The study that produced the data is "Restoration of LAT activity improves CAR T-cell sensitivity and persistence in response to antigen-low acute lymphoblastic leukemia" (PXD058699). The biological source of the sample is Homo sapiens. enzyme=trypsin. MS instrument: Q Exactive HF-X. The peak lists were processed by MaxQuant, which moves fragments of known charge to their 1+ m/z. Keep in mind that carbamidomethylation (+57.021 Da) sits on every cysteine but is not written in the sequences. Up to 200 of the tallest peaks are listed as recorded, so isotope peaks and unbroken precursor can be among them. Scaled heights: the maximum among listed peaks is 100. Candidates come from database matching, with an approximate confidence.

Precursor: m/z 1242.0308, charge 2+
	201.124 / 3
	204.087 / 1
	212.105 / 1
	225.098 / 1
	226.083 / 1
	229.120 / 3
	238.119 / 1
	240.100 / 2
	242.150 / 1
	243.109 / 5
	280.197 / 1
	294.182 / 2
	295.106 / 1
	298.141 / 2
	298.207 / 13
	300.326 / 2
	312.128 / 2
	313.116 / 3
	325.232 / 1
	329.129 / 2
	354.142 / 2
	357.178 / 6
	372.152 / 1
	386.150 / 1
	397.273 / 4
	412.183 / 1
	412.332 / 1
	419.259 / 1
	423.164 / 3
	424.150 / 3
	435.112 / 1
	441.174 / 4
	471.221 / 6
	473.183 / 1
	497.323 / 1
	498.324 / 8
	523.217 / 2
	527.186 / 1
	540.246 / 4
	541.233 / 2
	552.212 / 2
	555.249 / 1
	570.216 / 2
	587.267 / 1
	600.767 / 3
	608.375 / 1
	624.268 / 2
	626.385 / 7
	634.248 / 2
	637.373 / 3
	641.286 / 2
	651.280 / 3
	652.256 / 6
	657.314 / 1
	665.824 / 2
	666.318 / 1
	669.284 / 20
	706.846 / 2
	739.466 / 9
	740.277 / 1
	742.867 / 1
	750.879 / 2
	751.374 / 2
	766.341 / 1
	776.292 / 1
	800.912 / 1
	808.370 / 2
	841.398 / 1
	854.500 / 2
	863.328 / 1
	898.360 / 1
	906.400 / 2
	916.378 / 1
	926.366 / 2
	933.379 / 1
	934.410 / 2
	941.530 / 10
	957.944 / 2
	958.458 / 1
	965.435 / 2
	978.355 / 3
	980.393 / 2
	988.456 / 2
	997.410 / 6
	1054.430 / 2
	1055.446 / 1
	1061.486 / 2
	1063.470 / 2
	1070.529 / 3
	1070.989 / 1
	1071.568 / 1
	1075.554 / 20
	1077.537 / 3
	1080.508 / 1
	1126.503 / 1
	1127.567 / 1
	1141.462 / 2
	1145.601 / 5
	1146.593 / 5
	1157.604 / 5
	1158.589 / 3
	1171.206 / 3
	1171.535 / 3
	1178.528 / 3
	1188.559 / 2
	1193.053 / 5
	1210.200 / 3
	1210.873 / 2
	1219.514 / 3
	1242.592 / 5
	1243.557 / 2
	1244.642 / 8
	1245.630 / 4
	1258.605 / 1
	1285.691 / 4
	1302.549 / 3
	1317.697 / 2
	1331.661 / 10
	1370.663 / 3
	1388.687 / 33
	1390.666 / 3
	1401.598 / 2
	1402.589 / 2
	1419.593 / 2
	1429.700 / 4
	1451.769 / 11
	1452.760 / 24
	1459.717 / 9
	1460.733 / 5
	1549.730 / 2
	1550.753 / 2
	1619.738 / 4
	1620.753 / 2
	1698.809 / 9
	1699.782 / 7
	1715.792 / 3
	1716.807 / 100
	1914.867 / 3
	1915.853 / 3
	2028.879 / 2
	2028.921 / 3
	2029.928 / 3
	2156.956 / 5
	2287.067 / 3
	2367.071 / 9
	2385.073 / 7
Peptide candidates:
#1 VEQNS[+79.9663]EPCAGSSSESDLQTVFK[+4.0251], very high, 99%
Modified residues: phosphorylation on S5 and a SILAC label on K22
Elemental formula: C98H152[2H]4N27O44PS
Calculated mass: 2482.0509 Da
Error: -1.5 ppm
Matched intensity: 56%
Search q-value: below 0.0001
Species: Homo sapiens
Fragment annotation:
298.207  y2+
397.273  y3+
498.324  y4+
626.385  y5+
739.466  y6+
854.500  y7+
941.530  y8+
1157.604  y10+
1244.642  y11+
1331.661  y12+
1388.687  y13+
1459.717  y14+
1619.738  y15+
1716.807  y16+
229.120  b2+
357.178  b3+
471.221  b4+
280.197  y2-H2O+
608.375  y5-H2O+
1370.663  y13-H2O+
1698.809  y16-H2O+
1699.782  y16-NH3+
1914.867  y18-H3PO4+
957.944  y18-H3PO4++
2028.921  y19-H3PO4+
2156.956  y20-H3PO4+
540.246  b5-H3PO4+
669.284  b6-H3PO4+
766.341  b7-H3PO4+
926.366  b8-H3PO4+
997.410  b9-H3PO4+
1054.430  b10-H3PO4+
1141.462  b11-H3PO4+
201.124  a2+
1193.053  parent-H3PO4++
242.150  int. LQ
243.109  int. QN
329.129  int. PCA
354.142  int. EQN-H2O
372.152  int. EQN
386.150  int. PCAG
473.183  int. PCAGS
1460.733  y14+ M+1
1620.753  y15+ M+1
2029.928  y19-H3PO4+ M+1